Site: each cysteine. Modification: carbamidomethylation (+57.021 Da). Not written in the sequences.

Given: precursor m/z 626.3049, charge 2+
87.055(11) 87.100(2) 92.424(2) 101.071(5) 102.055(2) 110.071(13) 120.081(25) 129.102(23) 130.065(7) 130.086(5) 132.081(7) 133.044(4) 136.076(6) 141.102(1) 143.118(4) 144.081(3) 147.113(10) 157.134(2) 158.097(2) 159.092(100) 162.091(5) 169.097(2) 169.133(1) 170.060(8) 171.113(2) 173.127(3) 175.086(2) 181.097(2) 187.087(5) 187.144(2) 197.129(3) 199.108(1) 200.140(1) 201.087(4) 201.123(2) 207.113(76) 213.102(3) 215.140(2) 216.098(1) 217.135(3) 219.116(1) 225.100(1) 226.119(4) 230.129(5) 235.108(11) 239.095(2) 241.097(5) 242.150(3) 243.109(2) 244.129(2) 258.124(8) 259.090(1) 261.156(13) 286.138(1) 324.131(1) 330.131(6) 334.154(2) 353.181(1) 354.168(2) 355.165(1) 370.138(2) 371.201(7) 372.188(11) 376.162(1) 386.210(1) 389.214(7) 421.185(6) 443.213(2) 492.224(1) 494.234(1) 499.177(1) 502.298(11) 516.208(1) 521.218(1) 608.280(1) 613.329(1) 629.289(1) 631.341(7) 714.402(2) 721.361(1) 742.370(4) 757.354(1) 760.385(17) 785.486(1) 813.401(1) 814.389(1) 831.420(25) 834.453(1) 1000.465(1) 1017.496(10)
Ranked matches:
- SFWAEELQNK, 99%
Calculated mass: 1250.5932 Da
Intensity explained: 76%
Bonds covered: 8 of 9
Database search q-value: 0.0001
Residues whose order the peaks leave open: S1-F2
Fragment assignments:
* 147.113 = y1
* 261.156 = y2
* 389.214 = y3
* 502.298 = y4
* 631.341 = y5
* 760.385 = y6
* 831.420 = y7
* 1017.496 = y8
* 235.108 = b2
* 421.185 = b3
* 492.224 = b4
* 129.102 = y1-H2O
* 130.086 = y1-NH3
* 244.129 = y2-NH3
* 371.201 = y3-H2O
* 372.188 = y3-NH3
* 613.329 = y5-H2O
* 742.370 = y6-H2O
* 814.389 = y7-NH3
* 1000.465 = y8-NH3
* 207.113 = a2
* 201.087 = int AE
* 230.129 = int WA-CO
* 242.150 = int LQ
* 243.109 = int QN
* 258.124 = int WA
* 259.090 = int EE
* 330.131 = int AEE
* 334.154 = int FW
* 443.213 = int AEEL
* 516.208 = int WAEE
* 87.055 = imm(N)
* 101.071 = imm(Q)
* 102.055 = imm(E)
* 120.081 = imm(F)
* 159.092 = imm(W)

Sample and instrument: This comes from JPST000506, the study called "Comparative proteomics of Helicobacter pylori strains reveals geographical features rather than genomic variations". Sample details: organism: Helicobacter pylori. For digestion, trypsin was used.